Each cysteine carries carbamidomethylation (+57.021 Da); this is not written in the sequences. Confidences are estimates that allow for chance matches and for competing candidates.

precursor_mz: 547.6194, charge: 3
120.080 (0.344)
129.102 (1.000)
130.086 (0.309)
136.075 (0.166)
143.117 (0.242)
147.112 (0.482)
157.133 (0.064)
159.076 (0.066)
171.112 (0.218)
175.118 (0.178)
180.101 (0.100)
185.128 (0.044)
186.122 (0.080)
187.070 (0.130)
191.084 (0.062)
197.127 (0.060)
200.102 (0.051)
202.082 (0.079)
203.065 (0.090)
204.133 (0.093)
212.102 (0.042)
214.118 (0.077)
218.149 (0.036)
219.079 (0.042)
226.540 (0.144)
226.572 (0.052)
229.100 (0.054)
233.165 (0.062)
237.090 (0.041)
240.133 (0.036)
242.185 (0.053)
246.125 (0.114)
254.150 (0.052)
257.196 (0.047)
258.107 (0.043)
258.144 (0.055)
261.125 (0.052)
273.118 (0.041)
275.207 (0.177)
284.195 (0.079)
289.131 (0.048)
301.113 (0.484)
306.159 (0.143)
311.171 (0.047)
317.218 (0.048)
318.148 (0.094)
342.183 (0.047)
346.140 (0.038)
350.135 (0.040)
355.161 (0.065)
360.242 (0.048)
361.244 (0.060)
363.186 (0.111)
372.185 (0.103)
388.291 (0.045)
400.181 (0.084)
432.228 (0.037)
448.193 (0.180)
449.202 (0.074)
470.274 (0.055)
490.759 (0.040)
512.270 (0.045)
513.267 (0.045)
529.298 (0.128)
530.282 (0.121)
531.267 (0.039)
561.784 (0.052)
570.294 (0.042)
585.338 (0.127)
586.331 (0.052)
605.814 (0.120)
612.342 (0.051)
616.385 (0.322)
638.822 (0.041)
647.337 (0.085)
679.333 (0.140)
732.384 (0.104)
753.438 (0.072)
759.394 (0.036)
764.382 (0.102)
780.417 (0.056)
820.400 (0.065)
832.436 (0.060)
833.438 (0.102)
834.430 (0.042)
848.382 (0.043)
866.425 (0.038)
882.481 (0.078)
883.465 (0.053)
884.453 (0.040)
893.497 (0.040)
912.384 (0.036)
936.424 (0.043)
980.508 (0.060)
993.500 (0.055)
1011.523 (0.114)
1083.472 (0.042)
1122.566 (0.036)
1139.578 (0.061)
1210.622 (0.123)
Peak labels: y1 at 147.112, y2 at 275.207, y3 at 388.291, y5 at 616.385, y6 at 753.438, y7 at 882.481, y8 at 1011.523, y9 at 1139.578, y9^2 at 570.294, y10 at 1210.622, y10^2 at 605.814, y11^2 at 679.333, y13^2 at 764.382, b2 at 171.112, b3 at 284.195, y1-18 at 129.102, y1-17 at 130.086, y2-18 at 257.196, y9-17 at 1122.566, y9-17^2 at 561.784, y13-64^2 at 732.384, a2 at 143.117, GLM[+15.9949] internal at 318.148, PMI internal at 342.183, PMIK internal at 470.274
Proposed peptide: LGLM[+15.9949]AQEEHPMIKK
ID confidence: 99%
Monoisotopic mass: 1639.8426 Da
Mass error: -3.8 ppm
Share of listed intensity explained: 42%
Bond coverage: 12 of 13
Protein match: Fe-S oxidoreductase (Ferpe_0414, H9UAL1)
Organism: Fervidobacterium pennivorans
Measured neutral mass: 1639.836 Da
Stretches of unproven order: P10-M11

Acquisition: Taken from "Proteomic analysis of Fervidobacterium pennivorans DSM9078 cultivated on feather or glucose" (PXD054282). Species sampled: Fervidobacterium pennivorans DSM 9078. The digestion used trypsin. Mass spectrometer used: Orbitrap Exploris 480.